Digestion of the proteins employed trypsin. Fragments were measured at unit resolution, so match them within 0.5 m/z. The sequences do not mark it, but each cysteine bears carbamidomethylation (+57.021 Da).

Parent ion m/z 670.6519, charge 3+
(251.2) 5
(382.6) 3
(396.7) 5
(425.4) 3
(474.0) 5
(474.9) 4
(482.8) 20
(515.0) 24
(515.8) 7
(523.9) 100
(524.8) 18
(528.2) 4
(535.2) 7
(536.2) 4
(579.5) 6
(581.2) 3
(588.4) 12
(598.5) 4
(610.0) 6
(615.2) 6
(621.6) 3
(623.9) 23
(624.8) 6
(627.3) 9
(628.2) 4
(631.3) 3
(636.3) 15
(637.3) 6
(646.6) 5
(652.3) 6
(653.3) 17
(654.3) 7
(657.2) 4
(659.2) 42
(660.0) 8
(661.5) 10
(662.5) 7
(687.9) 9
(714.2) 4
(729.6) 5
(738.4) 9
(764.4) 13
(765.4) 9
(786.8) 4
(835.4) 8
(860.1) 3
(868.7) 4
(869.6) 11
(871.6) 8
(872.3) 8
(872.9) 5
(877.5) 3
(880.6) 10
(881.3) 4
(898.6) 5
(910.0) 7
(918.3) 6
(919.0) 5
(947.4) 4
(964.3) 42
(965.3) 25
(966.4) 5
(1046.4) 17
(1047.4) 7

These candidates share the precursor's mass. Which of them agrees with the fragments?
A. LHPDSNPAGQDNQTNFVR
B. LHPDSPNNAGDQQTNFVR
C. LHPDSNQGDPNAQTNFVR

C, which is LHPDSNQGDPNAQTNFVR.

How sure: very high
Fragment matches: 251.2 b2; 382.6 y6^2+; 482.8 b9^2+; 523.9 y9^2+; 535.2 y4; 581.2 y10^2+; 588.4 b11^2+; 623.9 b12^2+; 636.3 y5; 637.3 y5 M+1; 687.9 b13^2+; 738.4 b14^2+; 764.4 y6; 835.4 y7; 871.6 y16-H2O^2+; 880.6 y16^2+; 918.3 b17^2+; 964.3 b9; 965.3 b9 M+1; 1046.4 y9; 1047.4 y9 M+1